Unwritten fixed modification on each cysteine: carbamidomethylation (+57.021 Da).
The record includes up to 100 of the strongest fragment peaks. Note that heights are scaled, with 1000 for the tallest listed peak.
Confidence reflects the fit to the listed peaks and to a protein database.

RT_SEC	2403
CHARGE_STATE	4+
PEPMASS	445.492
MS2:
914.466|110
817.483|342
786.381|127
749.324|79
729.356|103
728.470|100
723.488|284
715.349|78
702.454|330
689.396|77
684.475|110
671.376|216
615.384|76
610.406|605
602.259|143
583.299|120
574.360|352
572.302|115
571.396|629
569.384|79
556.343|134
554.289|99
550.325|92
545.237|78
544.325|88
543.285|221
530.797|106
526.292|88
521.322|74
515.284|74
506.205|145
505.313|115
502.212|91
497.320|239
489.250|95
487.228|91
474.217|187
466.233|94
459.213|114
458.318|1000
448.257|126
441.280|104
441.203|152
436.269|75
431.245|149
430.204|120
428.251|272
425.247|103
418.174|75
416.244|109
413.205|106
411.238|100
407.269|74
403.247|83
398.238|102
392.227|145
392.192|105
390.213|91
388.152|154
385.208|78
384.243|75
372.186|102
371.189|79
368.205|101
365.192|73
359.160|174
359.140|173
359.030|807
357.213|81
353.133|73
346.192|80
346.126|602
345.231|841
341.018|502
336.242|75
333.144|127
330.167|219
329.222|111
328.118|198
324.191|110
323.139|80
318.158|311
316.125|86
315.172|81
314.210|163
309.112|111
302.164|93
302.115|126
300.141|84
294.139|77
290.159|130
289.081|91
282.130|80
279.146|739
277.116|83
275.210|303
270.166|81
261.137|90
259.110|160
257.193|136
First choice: ILSEEFGWDKDLAKK
Confidence: 0.90
Formula: C82H127N19O25; Matched intensity: 13%; Bond coverage: 7 of 14
Fragment ions: 275.210 -> y2 +KK, 574.360 -> y5 +DLA, 702.454 -> y6 +K, 817.483 -> y7 +D, 530.797 -> y9^2 +GW, 489.250 -> y12^3 +EEF, 314.210 -> b3 +ILS, 572.302 -> b5 +EE, 329.222 -> y3-NH3, 556.343 -> y5-H2O, 425.247 -> b4-H2O, 554.289 -> b5-H2O

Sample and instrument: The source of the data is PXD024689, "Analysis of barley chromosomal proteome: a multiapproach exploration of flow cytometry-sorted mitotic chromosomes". Species of origin: Hordeum vulgare. Sample details: strain: Morex. Protein digestion was performed with trypsin. The mass spectrometer was maXis.